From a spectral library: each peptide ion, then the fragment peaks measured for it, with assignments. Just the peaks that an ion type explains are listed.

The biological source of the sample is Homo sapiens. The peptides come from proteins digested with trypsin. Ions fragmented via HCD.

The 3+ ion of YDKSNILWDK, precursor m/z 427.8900
129.103[58.4] (y1-H2O+)
130.087[28.3] (y1-NH3+)
136.076[100.0] (immonium Y)
147.113[39.0] (y1+)
159.092[12.0] (immonium W)
202.083[9.9] (internal SN)
244.130[9.0] (y2-H2O+)
245.114[5.2] (y2-NH3+)
251.104[5.0] (a2+)
262.140[45.7] (y2+)
272.176[5.3] (internal LW-CO)
279.098[4.3] (b2+)
300.171[6.6] (internal LW)
302.114[6.4] (internal WD)
315.167[7.9] (internal SNI)
415.198[4.8] (internal LWD)
431.196[4.9] (y3-NH3+)
448.220[39.7] (y3+)
561.305[24.8] (y4+)
591.243[7.9] (b5-NH3+)
608.267[11.9] (b5+)
721.352[7.8] (b6+)
875.466[5.6] (y7+)
Posterior probability: 99%

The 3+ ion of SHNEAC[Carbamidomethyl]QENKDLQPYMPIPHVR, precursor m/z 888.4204
110.072[9.2] (immonium H)
136.076[46.8] (immonium Y)
175.119[23.2] (y1+)
197.104[5.4] (a2+)
225.099[64.1] (b2+)
233.129[6.2] (internal PY-CO)
261.124[18.8] (internal PY)
339.142[8.5] (b3+)
392.164[7.3] (internal PYM)
468.184[13.6] (b4+)
508.300[26.6] (y4+)
539.221[14.0] (b5+)
555.301[14.7] (y9++)
610.822[6.1] (y10-NH3++)
648.756[6.3] (b11-NH3++)
657.263[17.8] (b11++)
699.250[7.7] (b6+)
713.806[11.4] (b12++)
718.437[62.0] (y6+)
769.315[11.2] (b13-NH3++)
777.833[18.2] (b13++)
827.307[6.6] (b7+)
849.478[17.6] (y7+)
882.750[6.0] (precursor-NH3+++)
907.893[5.5] (b15++)
956.347[9.3] (b8+)
1012.539[10.2] (y8+)
1070.399[6.0] (b9+)
1109.594[100.0] (y9+)
1220.081[12.1] (y20++)
1237.654[8.3] (y10+)
1295.506[6.4] (b11-H2O+)
1554.665[8.6] (b13+)
Posterior probability: 99%

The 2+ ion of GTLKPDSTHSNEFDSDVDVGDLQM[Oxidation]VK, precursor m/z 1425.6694
129.103[29.9] (y1-H2O+)
242.187[9.2] (internal LK)
254.151[6.3] (b3-H2O+)
329.220[5.7] (y3-CH4SO+)
393.218[15.4] (y3+)
400.259[4.5] (b4+)
521.281[8.3] (y4+)
570.364[18.2] (y5-CH4SO+)
612.337[24.9] (b6+)
634.361[37.1] (y5+)
800.417[6.4] (b8+)
806.411[22.1] (y7+)
841.479[20.9] (y8-CH4SO+)
905.477[41.3] (y8+)
937.476[11.7] (b9+)
956.503[6.1] (y9-CH4SO+)
1020.505[13.9] (y9+)
1024.510[5.2] (b10+)
1055.572[8.8] (y10-CH4SO+)
1119.582[16.9] (y10+)
1138.554[4.8] (b11+)
1194.045[10.5] (y22-CH4SO++)
1194.544[17.4] (y22-CH4SO++ isotope)
1217.533[5.0] (y22-NH3++)
1226.046[27.5] (y22++)
1229.567[5.5] (b23++)
1257.644[10.5] (y12-CH4SO+)
1267.591[8.0] (b12+)
1290.094[5.4] (y23++)
1303.076[6.2] (b24++)
1321.633[24.1] (y12+)
1344.115[6.7] (b25-NH3++)
1352.607[9.0] (b25++)
1393.667[100.0] (precursor-CH4SO++)
1416.659[31.9] (precursor-H2O++)
1417.161[61.3] (precursor-NH3++)
1529.698[29.2] (b14+)
1731.735[15.4] (b16+)
1830.811[7.6] (b17+)
1913.830[6.2] (y17+)
1945.856[23.3] (b18+)
2044.932[11.1] (b19+)
2216.990[13.1] (b21+)
2238.980[5.8] (y20+)
Posterior probability: 99%

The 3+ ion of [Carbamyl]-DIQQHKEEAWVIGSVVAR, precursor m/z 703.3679
101.072[8.5] (immonium Q)
102.056[7.0] (immonium E)
110.072[11.9] (immonium H)
143.119[4.0] (internal IG-CO)
159.092[29.7] (immonium W)
171.113[6.3] (internal IG)
175.119[21.6] (y1+)
185.165[7.8] (internal VI-CO)
213.160[4.9] (internal VI)
242.150[8.1] (internal IQ)
244.130[4.7] (a2+)
258.124[5.3] (internal AW)
272.125[9.3] (b2+)
345.225[6.6] (y3+)
444.296[4.7] (y4+)
526.243[5.2] (b8++)
531.326[15.2] (y5+)
561.758[6.3] (b9++)
588.347[100.0] (y6+)
645.799[4.0] (b10-H2O++)
646.289[4.6] (b10-NH3++)
654.803[12.1] (b10++)
665.299[4.8] (b5+)
701.432[99.7] (y7+)
790.934[4.1] (y14++)
800.500[37.1] (y8+)
986.581[11.1] (y9+)
1051.482[5.1] (b8+)
1122.518[7.9] (b9+)
Posterior probability: 99%